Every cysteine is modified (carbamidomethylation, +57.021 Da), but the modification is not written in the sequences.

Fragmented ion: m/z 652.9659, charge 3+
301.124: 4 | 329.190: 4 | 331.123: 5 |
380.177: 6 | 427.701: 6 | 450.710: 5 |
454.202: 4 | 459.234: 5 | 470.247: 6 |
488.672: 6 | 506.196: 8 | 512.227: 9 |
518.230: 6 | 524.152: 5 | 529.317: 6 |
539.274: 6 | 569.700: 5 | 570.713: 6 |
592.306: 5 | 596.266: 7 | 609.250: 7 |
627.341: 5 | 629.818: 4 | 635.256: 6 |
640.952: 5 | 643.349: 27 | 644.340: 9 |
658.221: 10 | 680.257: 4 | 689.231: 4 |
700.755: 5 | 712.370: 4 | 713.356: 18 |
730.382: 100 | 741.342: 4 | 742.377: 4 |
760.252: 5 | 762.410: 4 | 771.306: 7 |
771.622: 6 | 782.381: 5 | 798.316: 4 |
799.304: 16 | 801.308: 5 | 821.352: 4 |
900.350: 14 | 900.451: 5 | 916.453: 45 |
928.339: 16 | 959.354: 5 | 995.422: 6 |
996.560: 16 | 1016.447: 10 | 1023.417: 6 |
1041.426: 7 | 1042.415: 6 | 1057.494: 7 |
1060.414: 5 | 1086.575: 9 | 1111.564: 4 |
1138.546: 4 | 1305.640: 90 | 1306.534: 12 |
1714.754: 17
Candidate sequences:
1. EIHCSEN[+0.9840]GLWSNEKPR, probability 80%
Fragment annotation: 730.382 y6; 916.453 y7; 643.349 y5; 713.356 y6-NH3; 1714.754 y14; 928.339 b8; 900.350 a8; 1086.575 y9; 1041.426 b9; 609.250 b5-H2O; 1023.417 b9-H2O; 331.123 int SNE; 712.370 y6-H2O

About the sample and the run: Biological source: Mus musculus. Experimental condition: material: sperm from caudal epididymis; time: 8 weeks old; multiplexed genotypes: Tmem232 knockout and wild type. The protease used was trypsin. Acquired on timsTOF Pro. These are deconvoluted peaks, so an ion of higher charge, the precursor included, can appear at its 1+ m/z.